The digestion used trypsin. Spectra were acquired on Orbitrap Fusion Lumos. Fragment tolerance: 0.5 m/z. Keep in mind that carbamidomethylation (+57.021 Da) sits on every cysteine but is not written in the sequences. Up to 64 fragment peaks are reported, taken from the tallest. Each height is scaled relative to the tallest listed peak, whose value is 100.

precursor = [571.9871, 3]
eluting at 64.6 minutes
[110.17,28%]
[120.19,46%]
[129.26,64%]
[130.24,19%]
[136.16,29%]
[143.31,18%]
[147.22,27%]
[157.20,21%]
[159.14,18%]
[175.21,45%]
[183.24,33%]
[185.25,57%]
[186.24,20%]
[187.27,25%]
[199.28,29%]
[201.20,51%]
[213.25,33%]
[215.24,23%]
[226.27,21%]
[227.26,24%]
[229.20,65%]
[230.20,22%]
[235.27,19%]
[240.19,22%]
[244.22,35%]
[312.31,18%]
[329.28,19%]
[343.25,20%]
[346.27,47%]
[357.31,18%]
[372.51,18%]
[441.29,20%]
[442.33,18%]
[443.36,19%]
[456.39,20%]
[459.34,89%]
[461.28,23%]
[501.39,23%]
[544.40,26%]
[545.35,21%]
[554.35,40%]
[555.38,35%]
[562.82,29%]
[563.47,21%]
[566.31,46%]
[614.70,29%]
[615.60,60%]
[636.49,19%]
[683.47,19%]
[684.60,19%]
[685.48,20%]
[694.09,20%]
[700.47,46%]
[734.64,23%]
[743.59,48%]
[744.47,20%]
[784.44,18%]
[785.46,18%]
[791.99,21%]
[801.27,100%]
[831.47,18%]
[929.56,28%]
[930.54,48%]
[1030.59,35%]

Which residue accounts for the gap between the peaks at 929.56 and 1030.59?
The separation is 101.03, consistent with threonine (T) at residue mass 101.05.

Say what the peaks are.
y1 +R (175.21), y3 +NG (346.27), y4 +I (459.34), y6 +QL (700.47), y8 +QT (929.56), y9 +T (1030.59), y11(2+) +KL (636.49), y12(2+) +D (694.09), y13(2+) +V (743.59), y14(2+) +D (801.27), b2 +ID (229.20), b4 +VD (443.36), y1-18 (157.20), y4-18 (441.29), y6-17 (683.47), y13-18(2+) (734.64), b10-18(2+) (562.82), a2 (201.20), y5-18 or b5-17 (554.35), precursor-18(3+) (566.31)

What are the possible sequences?
IDVDKLTQTQLINGR [very strong, 99%]

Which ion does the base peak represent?
The signal at m/z 801.27 corresponds to y14(2+), namely the last 14 residues (DVDKLTQTQLINGR), charge 2+.

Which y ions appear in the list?
y1, y3, y4, y6, y8, y9, y11, y12, y13 and y14.